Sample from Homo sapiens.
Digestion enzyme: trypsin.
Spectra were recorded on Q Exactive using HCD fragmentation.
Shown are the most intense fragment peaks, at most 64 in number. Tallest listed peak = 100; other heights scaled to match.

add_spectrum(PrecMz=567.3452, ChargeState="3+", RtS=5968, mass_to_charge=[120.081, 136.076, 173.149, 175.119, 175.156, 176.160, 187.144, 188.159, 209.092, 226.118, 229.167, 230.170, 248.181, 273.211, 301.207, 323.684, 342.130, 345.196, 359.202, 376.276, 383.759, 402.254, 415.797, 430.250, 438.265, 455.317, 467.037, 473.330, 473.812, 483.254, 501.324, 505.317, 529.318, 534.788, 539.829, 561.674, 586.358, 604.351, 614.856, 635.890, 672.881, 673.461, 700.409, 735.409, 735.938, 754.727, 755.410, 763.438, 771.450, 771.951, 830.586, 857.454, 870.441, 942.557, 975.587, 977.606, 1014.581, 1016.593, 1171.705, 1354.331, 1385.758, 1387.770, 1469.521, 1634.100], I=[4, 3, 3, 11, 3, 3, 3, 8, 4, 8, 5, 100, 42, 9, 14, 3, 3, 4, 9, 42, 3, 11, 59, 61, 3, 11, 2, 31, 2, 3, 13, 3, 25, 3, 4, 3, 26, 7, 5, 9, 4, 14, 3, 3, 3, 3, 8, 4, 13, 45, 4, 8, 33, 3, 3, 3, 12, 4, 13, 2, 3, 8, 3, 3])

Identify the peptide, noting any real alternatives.
(tmt)-AEVPEDK(tmt)PK(tmt) [almost certain]

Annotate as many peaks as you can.
y1	376.28
y2	473.33
y3	830.59
y3^2	415.80
y6	1171.71
y6^2	586.36
y7^2	635.89
y8^2	700.41
b1	301.21
b2	430.25
b3	529.32
b5	755.41
b6	870.44
y2-18	455.32
a1	273.21
a2	402.25
a3	501.32
prec-17^3	561.67
int. PED	342.13
intact tag	230.17